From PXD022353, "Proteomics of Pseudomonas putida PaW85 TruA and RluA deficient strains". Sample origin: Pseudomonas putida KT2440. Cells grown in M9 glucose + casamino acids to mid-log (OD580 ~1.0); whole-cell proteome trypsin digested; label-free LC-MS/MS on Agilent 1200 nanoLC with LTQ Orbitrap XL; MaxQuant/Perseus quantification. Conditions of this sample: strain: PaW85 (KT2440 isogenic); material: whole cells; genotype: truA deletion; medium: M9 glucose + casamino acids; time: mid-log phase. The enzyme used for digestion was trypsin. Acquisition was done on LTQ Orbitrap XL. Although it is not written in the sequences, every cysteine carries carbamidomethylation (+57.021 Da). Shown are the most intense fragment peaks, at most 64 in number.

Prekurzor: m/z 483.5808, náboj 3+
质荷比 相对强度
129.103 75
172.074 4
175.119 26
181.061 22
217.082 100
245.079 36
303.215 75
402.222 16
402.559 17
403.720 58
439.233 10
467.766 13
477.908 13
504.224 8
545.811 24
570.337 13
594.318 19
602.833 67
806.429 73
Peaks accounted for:
  175.12 y_1 +R
  303.22 y_2 +K
  806.43 y_7
  403.72 y_7(2+)
  467.77 y_8(2+) +K
  545.81 y_10(2+) +GV
  602.83 y_11(2+) +N
  402.22 y_11(3+)
  245.08 b_2 +DE
  594.32 y_11-17(2+)
  217.08 a_2
  477.91 p-17(3+)
  172.07 NG internal
  504.22 PGPHD internal
  402.56 y_11(3+) 13C
Peptide call: DENGVKPGPHDKR
Match confidence: 99%
Formula: C60H97N21O21; Calculated monoisotopic mass: 1447.7168 Da; Share of listed intensity explained: 82%; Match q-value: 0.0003; Protein match: Ribosomal subunit interface protein (PP_5700, A0A140FWQ2); Residues: 45-57; Order not fixed by the main ion series: D1-E2, G4-V5, P7-D11